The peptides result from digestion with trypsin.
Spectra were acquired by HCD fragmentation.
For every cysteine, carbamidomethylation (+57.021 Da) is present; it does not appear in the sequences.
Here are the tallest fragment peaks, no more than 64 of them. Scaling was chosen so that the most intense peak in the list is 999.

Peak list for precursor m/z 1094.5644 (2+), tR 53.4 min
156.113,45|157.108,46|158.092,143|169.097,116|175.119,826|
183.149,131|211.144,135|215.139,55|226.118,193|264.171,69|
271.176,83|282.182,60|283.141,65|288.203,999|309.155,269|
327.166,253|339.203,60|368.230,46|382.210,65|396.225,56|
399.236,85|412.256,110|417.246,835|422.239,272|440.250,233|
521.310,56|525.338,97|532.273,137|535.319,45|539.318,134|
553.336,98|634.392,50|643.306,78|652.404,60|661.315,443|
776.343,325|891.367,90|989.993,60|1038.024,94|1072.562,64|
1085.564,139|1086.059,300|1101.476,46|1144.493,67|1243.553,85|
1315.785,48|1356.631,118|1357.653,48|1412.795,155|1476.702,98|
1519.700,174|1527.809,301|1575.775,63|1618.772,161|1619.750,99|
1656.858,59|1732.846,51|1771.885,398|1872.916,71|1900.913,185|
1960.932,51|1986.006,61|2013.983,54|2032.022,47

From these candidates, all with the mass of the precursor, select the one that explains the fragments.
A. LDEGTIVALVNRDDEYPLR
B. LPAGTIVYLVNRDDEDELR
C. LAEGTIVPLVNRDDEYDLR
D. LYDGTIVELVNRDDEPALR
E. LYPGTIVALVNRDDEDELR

Chosen: B (LPAGTIVYLVNRDDEDELR). Counting the matched b and y ions gives 5 for A, 19 for B, 5 for C, 6 for D and 14 for E.

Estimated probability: 99%
Ions assigned: 157.108 [y1-H2O], 158.092 [y1-NH3], 169.097 [int. PA], 175.119 [y1], 183.149 [a2], 211.144 [b2], 215.139 [int. TI], 226.118 [int. PAG], 264.171 [b3-H2O], 271.176 [y2-NH3], 282.182 [b3], 288.203 [y2], 327.166 [int. PAGT], 339.203 [b4], 399.236 [y3-H2O], 412.256 [a5], 417.246 [y3], 422.239 [b5-H2O], 440.250 [b5], 525.338 [a6], 532.273 [y4], 535.319 [b6-H2O], 539.318 [int. PAGTIV], 553.336 [b6], 634.392 [b7-H2O], 643.306 [y5-H2O], 652.404 [b7], 661.315 [y5], 776.343 [y6], 891.367 [y7], 1038.024 [y18^2+], 1085.564 [prec-H2O^2+], 1086.059 [prec-NH3^2+], 1144.493 [y9-NH3], 1243.553 [y10-NH3], 1356.631 [y11-NH3], 1412.795 [b13], 1519.700 [y12-NH3], 1527.809 [b14], 1618.772 [y13-NH3], 1656.858 [b15], 1771.885 [b16], 1900.913 [b17]